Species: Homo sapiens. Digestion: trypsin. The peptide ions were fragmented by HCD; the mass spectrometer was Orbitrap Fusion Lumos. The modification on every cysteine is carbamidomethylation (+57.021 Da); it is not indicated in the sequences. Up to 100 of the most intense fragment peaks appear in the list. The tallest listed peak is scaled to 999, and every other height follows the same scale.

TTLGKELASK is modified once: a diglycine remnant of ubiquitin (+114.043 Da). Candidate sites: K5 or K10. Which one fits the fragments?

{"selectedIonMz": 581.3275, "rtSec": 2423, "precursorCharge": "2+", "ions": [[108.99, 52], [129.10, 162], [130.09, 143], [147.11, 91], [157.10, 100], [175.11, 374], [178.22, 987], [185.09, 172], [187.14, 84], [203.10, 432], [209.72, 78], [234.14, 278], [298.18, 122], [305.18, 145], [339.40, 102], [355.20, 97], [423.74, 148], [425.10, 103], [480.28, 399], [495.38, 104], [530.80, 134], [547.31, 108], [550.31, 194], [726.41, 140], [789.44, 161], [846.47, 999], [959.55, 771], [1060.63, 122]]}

The modification is assigned to K5: TTLGK[GG]ELASK. The site that agrees with y2 at 234.14, y3 at 305.18 and y5 at 547.31 is K5 and not K10.

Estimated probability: 99%
Fragment matches:
147.11 → y1
234.14 → y2
305.18 → y3
547.31 → y5
846.47 → y7
423.74 → y7²⁺
959.55 → y8
480.28 → y8²⁺
530.80 → y9²⁺
203.10 → b2
129.10 → y1-H2O
130.09 → y1-NH3
185.09 → b2-H2O
298.18 → b3-H2O
175.11 → a2